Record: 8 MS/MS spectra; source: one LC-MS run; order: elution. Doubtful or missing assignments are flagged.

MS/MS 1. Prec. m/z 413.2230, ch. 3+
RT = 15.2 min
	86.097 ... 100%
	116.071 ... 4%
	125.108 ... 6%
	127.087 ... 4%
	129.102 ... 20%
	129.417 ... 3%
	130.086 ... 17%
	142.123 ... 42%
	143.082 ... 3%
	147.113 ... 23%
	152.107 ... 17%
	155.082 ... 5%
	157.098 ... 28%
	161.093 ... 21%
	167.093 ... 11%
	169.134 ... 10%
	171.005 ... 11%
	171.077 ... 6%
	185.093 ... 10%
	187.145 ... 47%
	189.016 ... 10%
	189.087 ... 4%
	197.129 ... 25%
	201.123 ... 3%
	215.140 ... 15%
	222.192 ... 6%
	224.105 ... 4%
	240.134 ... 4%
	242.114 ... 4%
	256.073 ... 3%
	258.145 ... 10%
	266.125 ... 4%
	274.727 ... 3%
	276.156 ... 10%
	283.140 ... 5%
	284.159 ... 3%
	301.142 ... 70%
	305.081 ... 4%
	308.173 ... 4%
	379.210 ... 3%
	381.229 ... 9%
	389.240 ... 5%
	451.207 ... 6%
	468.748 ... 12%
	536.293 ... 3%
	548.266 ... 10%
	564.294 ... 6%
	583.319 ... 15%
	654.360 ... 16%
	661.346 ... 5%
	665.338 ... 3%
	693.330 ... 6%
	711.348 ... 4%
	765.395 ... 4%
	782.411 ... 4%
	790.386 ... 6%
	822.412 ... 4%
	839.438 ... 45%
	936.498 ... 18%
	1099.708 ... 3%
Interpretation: LTSPGQAH(cam)LEK, 0.75; alternatively none of these, 0.25
Ions assigned:
* 86.097 = Imm-L/I
* 127.087 = int. PG-CO
* 129.102 = y1-H2O
* 130.086 = y1-NH3
* 147.113 = y1
* 155.082 = int. PG
* 157.098 = int. SP-CO
* 161.093 = int. TS-CO
* 171.077 = int. TS-H2O
* 185.093 = int. SP
* 187.145 = a2
* 189.087 = int. TS
* 197.129 = b2-H2O
* 215.140 = b2
* 224.105 = int. SPG-H2O
* 242.114 = int. SPG
* 258.145 = y2-H2O
* 266.125 = int. AH(cam)
* 276.156 = y2
* 283.140 = int. PGQ
* 284.159 = b3-H2O
* 308.173 = int. H(cam)L
* 379.210 = int. AH(cam)L
* 389.240 = y3
* 451.207 = int. GQAH(cam)
* 468.748 = y8²⁺
* 583.319 = y4
* 654.360 = y5
* 661.346 = int. PGQAH(cam)L
* 765.395 = y6-NH3
* 782.411 = y6
* 822.412 = y7-NH3
* 839.438 = y7
* 936.498 = y8

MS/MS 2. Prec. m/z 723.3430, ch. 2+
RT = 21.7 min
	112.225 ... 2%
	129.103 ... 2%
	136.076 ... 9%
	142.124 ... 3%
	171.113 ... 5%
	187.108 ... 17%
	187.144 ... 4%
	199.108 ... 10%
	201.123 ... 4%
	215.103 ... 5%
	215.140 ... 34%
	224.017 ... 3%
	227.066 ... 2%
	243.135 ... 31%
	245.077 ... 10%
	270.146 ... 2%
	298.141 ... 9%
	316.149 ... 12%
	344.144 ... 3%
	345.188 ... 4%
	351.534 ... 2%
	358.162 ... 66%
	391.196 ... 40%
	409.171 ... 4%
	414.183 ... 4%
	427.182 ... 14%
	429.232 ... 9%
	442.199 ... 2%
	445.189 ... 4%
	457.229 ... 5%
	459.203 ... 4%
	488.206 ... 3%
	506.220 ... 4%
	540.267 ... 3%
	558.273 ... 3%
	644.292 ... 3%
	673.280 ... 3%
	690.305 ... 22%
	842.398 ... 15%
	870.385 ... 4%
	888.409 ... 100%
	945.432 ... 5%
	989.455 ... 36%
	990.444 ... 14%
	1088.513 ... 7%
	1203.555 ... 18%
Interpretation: IEDVTPTPSDS(fo)TR, 0.65; alternatively IEDVTPTPSDST(fo)R, 0.20; alternatively none of these, 0.15
Ions assigned for the leading candidate:
* 171.113 = int. TP-CO
* 187.108 = int. DV-CO
* 199.108 = int. TP
* 201.123 = int. VT
* 215.103 = int. DV
* 215.140 = a2
* 227.066 = int. ED-H2O
* 243.135 = b2
* 245.077 = int. ED
* 298.141 = int. DVT-H2O
* 316.149 = int. DVT
* 344.144 = int. EDV
* 358.162 = b3
* 391.196 = y3
* 429.232 = a4
* 457.229 = b4
* 488.206 = y4-H2O
* 506.220 = y4
* 540.267 = b5-H2O
* 558.273 = b5
* 673.280 = y6-NH3
* 690.305 = y6
* 870.385 = y8-H2O
* 888.409 = y8
* 989.455 = y9
* 1088.513 = y10
* 1203.555 = y11

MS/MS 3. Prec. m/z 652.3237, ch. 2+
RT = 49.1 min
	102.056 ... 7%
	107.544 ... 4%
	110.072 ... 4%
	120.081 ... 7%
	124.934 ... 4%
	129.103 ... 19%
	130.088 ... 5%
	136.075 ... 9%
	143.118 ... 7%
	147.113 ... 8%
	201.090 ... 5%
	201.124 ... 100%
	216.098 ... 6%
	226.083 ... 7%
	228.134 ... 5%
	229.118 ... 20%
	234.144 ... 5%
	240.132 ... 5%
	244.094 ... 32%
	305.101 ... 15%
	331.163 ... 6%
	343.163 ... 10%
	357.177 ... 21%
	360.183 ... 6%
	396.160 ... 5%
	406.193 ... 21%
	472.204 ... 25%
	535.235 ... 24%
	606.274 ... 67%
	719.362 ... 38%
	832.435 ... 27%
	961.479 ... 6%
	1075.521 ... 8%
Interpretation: DLNELIAEGS(fo)SK, 0.80; alternatively DLNELIAEGSS(fo)K, 0.10
Ions assigned for the leading candidate:
* 102.056 = Imm-E
* 129.103 = y1-H2O
* 130.088 = y1-NH3
* 147.113 = y1
* 201.124 = a2
* 216.098 = int. NE-CO
* 226.083 = int. NE-H2O
* 228.134 = int. LN
* 229.118 = b2
* 234.144 = y2
* 244.094 = int. NE
* 331.163 = y3-H2O
* 343.163 = b3
* 357.177 = int. LNE
* 360.183 = y7²⁺
* 406.193 = y4
* 472.204 = b4
* 535.235 = y5
* 606.274 = y6
* 719.362 = y7
* 832.435 = y8
* 961.479 = y9
* 1075.521 = y10

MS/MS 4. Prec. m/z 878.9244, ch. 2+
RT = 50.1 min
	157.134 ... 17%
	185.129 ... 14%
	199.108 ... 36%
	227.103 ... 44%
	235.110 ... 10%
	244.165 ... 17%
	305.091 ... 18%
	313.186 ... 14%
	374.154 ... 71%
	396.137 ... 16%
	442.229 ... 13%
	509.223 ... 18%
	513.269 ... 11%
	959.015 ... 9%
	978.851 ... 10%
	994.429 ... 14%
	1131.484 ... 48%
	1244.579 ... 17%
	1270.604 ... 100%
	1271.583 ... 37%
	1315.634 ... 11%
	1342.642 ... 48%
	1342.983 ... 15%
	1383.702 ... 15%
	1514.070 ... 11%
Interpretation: AIQEAIHAGEIDIPEE and a sodium ion in place of a proton (+21.982 Da), position not fixed by the fragments, 0.90
Ions assigned:
* 157.134 = a2
* 185.129 = b2
* 199.108 = int. PE-CO
* 227.103 = int. PE
* 313.186 = b3
* 374.154 = y3
* 442.229 = b4
* 513.269 = b5
* 994.429 = y9
* 1131.484 = y10
* 1244.579 = y11
* 1270.604 = b12
* 1315.634 = y12
* 1383.702 = b13

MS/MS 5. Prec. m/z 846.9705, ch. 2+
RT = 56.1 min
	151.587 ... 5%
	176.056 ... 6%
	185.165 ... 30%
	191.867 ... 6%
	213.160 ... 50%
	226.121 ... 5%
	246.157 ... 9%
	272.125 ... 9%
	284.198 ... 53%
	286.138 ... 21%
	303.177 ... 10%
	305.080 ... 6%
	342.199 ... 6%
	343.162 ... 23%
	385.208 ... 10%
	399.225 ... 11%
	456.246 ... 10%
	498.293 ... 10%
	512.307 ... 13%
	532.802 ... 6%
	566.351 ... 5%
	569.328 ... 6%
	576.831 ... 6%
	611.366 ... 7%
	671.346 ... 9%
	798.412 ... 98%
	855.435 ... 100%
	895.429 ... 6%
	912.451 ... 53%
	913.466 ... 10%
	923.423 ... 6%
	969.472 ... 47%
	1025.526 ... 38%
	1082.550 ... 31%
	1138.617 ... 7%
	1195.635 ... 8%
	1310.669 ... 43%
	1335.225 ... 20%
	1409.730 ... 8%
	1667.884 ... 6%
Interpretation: VLAVDLLNPSPAAE(cam)AR, 0.65; alternatively none of these, 0.35
Ions assigned:
* 185.165 = a2
* 213.160 = b2
* 246.157 = y2
* 284.198 = b3
* 286.138 = int. AVD
* 399.225 = int. LAVD
* 456.246 = int. DLLN
* 498.293 = b5
* 611.366 = b6
* 671.346 = y6
* 855.435 = y8
* 969.472 = y9
* 1082.550 = y10
* 1195.635 = y11
* 1310.669 = y12
* 1409.730 = y13

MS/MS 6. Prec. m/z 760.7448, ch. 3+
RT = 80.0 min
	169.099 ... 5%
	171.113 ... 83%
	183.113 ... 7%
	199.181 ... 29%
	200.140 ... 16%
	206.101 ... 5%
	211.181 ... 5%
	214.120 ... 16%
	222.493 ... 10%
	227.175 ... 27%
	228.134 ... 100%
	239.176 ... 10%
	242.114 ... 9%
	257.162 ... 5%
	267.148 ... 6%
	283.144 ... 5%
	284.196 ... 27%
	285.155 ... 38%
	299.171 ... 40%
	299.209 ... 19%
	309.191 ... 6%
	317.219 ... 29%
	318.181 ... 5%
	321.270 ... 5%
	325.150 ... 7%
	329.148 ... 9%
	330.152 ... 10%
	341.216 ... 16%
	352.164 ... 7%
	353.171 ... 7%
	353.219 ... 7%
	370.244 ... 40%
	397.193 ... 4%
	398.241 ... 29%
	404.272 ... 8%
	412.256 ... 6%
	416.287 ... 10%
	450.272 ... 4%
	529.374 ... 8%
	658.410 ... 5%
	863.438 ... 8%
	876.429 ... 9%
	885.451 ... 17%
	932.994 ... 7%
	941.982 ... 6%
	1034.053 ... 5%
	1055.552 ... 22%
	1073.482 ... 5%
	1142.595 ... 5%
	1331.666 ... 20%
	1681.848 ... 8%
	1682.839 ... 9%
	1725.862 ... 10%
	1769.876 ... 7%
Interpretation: AVGGIIPANSTLIFETELVGIK with a calcium ion in place of two protons (+37.947 Da); the site is not settled, 0.40; alternatively none of these, 0.60
Ions assigned:
* 169.099 = int. PA
* 171.113 = b2
* 199.181 = int. II-CO
* 200.140 = a3
* 214.120 = int. VGG
* 227.175 = int. II
* 228.134 = b3
* 257.162 = a4
* 267.148 = b4-H2O
* 284.196 = int. GII
* 285.155 = b4
* 299.209 = y3-H2O
* 317.219 = y3
* 341.216 = int. GGII
* 370.244 = a5
* 398.241 = b5
* 416.287 = y4
* 529.374 = y5
* 658.410 = y6
* 885.451 = y16²⁺
* 932.994 = y17-H2O²⁺
* 941.982 = y17²⁺
* 1055.552 = y20²⁺
* 1769.876 = y16

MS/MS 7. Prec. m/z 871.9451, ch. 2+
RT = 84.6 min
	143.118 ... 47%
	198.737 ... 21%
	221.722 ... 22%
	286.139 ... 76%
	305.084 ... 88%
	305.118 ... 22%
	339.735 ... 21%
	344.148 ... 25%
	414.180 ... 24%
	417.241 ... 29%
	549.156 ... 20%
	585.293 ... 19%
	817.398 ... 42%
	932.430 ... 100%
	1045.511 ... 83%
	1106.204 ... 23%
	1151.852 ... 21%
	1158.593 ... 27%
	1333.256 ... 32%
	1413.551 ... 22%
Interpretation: GIDLDALLDLGS(fo)DELR, 0.35; alternatively none of these, 0.65
Ions assigned:
* 143.118 = a2
* 286.139 = b3
* 417.241 = y3
* 585.293 = b6
* 817.398 = y7
* 932.430 = y8
* 1045.511 = y9
* 1158.593 = y10

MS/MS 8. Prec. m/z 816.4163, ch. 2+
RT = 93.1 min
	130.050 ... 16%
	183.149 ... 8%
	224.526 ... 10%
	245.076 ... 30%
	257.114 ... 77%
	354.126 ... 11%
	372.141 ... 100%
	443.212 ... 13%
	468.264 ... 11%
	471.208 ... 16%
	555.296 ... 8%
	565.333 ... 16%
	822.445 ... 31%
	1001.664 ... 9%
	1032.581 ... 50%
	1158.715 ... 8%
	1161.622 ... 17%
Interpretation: (fo)-VEDVEPIWASLFAK, 0.80; alternatively none of these, 0.20
Ions assigned:
* 245.076 = int. ED
* 257.114 = b2
* 354.126 = b3-H2O
* 372.141 = b3
* 443.212 = a4
* 468.264 = y8²⁺
* 471.208 = b4
* 565.333 = y5
* 822.445 = y7
* 1032.581 = y9
* 1161.622 = y10

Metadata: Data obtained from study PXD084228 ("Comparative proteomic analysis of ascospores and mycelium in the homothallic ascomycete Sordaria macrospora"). The sample was sourced from Sordaria macrospora. Sample conditions: genotype: wild type; medium: SWG medium. Protease: trypsin. The peptide ions were fragmented by HCD; the mass spectrometer was Q Exactive HF.